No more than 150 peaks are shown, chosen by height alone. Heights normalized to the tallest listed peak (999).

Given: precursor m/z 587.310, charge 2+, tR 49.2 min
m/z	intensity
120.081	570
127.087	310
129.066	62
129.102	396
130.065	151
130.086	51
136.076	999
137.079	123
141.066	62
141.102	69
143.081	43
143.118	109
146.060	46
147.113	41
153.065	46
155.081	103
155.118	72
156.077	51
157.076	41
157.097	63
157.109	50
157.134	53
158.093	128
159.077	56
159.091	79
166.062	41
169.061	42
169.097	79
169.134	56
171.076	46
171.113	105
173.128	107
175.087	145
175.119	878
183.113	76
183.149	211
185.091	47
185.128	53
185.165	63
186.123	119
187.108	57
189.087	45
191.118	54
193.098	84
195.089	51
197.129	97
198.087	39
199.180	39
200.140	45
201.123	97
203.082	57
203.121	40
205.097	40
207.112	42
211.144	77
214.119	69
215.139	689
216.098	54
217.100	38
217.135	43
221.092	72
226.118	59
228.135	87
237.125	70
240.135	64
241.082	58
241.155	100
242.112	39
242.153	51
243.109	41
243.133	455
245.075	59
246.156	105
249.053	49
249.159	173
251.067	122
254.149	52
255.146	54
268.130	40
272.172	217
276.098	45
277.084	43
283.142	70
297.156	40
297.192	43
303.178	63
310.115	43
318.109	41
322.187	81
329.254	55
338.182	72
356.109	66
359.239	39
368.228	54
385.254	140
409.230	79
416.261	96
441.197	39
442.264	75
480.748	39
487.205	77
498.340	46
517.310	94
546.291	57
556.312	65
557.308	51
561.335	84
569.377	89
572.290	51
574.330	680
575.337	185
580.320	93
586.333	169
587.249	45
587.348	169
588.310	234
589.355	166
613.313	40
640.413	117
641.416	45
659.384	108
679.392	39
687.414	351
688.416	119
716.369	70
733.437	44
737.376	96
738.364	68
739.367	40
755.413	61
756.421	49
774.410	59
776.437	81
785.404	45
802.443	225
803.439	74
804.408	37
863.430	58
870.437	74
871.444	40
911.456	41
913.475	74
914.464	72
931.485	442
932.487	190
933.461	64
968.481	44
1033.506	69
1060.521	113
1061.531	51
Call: LEEDIGTGLAR, 99%
Intensity explained: 32%; Cleavages seen: 10 of 10; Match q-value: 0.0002; Neutral mass: 1172.605 Da
Matched peaks: y(1)-H2O (157.109), y(1)-NH3 (158.093), y(1) (175.119), internal-GTG-H2O (198.087), a(2) (215.139), internal-GTG (216.098), b(2) (243.133), y(2) (246.156), y(3) (359.239), y(4) (416.261), b(4) (487.205), y(5) (517.310), y(6)-NH3 (557.308), y(6) (574.330), y(6)+i (575.337), y(7) (687.414), y(7)+i (688.416), y(8) (802.443), y(9)-H2O (913.475), y(9)-NH3 (914.464), y(9) (931.485), y(9)+i (932.487), y(10) (1060.521), y(10)+i (1061.531)

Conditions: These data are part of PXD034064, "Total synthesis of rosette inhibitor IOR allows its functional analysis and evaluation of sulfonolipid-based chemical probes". Protein cleavage by trypsin.